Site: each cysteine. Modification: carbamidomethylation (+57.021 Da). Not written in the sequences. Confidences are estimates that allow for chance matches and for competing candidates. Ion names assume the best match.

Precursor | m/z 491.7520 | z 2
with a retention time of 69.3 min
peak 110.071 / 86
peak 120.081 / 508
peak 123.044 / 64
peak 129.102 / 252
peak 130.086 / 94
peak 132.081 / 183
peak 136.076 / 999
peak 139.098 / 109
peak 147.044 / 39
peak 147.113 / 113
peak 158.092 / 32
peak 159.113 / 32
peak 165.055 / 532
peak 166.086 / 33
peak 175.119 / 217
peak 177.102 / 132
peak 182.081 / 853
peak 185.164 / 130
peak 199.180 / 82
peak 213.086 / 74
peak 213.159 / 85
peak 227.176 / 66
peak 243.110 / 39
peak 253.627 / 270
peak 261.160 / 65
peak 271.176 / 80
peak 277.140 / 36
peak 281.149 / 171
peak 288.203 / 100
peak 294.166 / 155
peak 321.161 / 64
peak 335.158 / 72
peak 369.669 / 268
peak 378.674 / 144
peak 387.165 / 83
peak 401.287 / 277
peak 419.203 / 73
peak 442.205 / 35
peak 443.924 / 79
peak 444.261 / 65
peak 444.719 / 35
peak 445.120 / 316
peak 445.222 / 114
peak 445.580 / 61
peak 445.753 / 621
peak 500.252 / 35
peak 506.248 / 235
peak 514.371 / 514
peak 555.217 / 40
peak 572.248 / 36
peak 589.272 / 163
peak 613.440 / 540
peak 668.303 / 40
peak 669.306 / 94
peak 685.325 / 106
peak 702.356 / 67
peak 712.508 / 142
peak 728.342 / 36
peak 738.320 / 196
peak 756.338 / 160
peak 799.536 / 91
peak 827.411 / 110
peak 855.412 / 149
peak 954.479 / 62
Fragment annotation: 182.081 is y1, 281.149 is y2, 442.205 is b4, 589.272 is b5, 702.356 is b6, 572.248 is b5-17, 685.325 is b6-17, 158.092 is a2, 120.081 is imm(F), 136.076 is imm(Y)
Rank 1: ANQQFLVY (secure, 98%)
Theoretical neutral mass: 981.4920 Da | Mass error: -2.6 ppm | Intensity explained: 28% | Bonds covered: 4 of 7 | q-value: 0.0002 | Taxon: Homo sapiens | Cleavage: one end was not made by the enzyme

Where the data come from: Origin (species): Homo sapiens. Sample details: material: blood plasma; clinical group: intubated premature infant with lung injury. The enzyme used for digestion was trypsin. The peptide ions were fragmented by HCD; the mass spectrometer was Q Exactive.